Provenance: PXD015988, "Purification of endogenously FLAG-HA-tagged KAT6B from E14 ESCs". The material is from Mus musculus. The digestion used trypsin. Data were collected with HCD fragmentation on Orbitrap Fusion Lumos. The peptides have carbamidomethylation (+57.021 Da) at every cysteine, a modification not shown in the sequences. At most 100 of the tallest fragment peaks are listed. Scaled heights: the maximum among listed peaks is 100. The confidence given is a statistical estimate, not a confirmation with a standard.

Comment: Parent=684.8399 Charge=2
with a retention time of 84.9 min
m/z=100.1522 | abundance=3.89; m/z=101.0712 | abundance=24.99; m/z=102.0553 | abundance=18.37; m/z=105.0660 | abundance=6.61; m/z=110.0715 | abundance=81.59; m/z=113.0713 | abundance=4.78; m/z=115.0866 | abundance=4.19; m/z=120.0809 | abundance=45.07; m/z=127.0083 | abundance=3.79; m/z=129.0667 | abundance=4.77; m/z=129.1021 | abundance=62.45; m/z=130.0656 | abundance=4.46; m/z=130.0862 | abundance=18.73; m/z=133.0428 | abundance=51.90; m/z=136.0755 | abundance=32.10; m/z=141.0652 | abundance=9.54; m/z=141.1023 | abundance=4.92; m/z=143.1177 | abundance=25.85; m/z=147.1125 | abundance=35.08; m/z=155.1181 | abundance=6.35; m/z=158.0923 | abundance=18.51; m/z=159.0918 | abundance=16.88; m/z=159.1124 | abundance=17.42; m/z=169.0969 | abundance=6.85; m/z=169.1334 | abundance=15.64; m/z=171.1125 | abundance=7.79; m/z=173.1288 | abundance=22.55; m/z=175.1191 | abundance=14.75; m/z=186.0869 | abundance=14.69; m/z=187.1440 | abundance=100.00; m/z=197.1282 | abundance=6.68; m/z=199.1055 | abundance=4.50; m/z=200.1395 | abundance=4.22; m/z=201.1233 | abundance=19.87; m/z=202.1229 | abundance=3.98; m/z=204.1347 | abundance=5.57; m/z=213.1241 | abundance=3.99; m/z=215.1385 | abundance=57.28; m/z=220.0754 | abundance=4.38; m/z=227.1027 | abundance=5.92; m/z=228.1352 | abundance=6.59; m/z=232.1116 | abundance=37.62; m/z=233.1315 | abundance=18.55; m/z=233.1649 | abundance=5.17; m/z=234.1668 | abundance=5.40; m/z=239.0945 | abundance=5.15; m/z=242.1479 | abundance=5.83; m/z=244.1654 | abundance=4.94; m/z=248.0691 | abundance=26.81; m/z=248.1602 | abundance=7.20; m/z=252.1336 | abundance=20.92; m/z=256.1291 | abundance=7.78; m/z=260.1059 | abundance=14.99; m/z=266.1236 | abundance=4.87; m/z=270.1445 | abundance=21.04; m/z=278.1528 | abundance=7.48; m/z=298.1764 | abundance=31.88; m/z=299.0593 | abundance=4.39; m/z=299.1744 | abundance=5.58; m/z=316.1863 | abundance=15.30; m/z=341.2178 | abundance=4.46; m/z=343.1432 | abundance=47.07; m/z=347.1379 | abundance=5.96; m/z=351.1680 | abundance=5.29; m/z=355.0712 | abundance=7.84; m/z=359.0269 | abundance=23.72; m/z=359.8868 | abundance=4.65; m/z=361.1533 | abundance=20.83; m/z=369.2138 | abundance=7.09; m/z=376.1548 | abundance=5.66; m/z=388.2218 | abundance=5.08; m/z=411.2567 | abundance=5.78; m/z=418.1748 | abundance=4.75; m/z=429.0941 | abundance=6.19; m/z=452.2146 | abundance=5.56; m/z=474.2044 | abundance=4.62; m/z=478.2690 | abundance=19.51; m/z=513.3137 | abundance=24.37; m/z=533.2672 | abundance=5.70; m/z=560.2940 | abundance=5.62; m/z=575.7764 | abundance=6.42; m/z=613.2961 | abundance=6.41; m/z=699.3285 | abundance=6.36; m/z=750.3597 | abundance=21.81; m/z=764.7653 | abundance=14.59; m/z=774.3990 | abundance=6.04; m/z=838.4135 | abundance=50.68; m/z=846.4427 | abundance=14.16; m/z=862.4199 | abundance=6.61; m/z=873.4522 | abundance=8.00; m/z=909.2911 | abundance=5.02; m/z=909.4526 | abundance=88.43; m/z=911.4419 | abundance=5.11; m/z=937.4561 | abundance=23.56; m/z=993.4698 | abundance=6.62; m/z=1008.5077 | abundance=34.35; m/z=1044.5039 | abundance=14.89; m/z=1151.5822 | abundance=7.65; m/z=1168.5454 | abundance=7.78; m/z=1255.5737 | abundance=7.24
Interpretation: LSCVASCLSLMK
Confidence in the match: 99%
Could also be: none
Modifications: only the fixed ones; Intensity explained: 29%; Backbone bonds with an ion: 8 of 11; From protein: Nucleolar protein 14 (Nop14, Q8R3N1); Species: Mus musculus; Order not shown by the fragments: S6-L8, S9-L10
Annotated peaks: y1-H2O at 129.10 | y1-NH3 at 130.09 | C(cam) immonium at 133.04 | y1 at 147.11 | a2 at 173.13 | b2 at 201.12 | y2 at 278.15 | b3-H2O at 343.14 | int SCV at 347.14 | b3 at 361.15 | int SCVA at 418.17 | y4 at 478.27 | y10-H2O++ at 575.78 | y7 at 838.41 | y8 at 909.45 | y10 at 1168.55 | y11 at 1255.57